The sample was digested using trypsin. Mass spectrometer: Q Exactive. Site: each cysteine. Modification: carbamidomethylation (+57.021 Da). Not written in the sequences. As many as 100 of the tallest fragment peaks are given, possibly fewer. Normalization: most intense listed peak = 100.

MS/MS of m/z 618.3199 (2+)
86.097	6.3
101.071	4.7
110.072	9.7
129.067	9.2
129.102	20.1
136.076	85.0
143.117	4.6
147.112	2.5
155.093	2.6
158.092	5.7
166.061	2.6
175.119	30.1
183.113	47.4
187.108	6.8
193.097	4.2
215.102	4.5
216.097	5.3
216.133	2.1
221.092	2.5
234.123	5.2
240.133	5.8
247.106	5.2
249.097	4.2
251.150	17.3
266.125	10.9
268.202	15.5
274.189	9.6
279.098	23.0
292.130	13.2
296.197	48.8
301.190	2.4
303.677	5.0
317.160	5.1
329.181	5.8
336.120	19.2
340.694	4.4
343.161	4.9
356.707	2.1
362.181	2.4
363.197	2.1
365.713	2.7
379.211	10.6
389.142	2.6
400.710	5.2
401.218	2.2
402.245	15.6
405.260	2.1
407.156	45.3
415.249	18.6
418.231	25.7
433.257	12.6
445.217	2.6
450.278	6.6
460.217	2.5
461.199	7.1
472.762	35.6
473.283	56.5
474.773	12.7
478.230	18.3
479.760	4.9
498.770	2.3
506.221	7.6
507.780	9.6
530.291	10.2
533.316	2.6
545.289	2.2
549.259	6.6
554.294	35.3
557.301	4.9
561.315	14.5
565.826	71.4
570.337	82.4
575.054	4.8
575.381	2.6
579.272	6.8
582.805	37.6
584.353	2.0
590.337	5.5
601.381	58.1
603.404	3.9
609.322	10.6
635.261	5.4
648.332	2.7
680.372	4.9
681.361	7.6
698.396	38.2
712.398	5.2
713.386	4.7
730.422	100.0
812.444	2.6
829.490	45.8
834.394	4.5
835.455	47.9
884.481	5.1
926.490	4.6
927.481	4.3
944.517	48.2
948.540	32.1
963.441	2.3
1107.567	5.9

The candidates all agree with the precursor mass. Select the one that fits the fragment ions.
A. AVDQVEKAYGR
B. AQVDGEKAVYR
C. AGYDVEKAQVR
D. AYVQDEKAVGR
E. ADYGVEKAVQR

C

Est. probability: 99%
Ion assignments: 101.071 a2; 129.067 b2; 136.076 Y immonium; 158.092 y1-NH3; 175.119 y1; 187.108 internal-DV-CO; 193.097 internal-GY-CO; 215.102 internal-DV; 221.092 internal-GY; 274.189 y2; 279.098 internal-YD; 292.130 b3; 301.190 y5²⁺; 329.181 internal-EKA; 336.120 internal-GYD; 356.707 y6-H2O²⁺; 365.713 y6²⁺; 389.142 b4-H2O; 402.245 y3; 407.156 b4; 415.249 y7²⁺; 472.762 y8²⁺; 473.283 y4; 478.230 a5; 506.221 b5; 545.289 y9-H2O²⁺; 554.294 y9²⁺; 582.805 y10²⁺; 584.353 y5-NH3; 601.381 y5; 609.322 p-H2O²⁺; 635.261 b6; 730.422 y6; 829.490 y7; 834.394 b8; 927.481 y8-NH3; 944.517 y8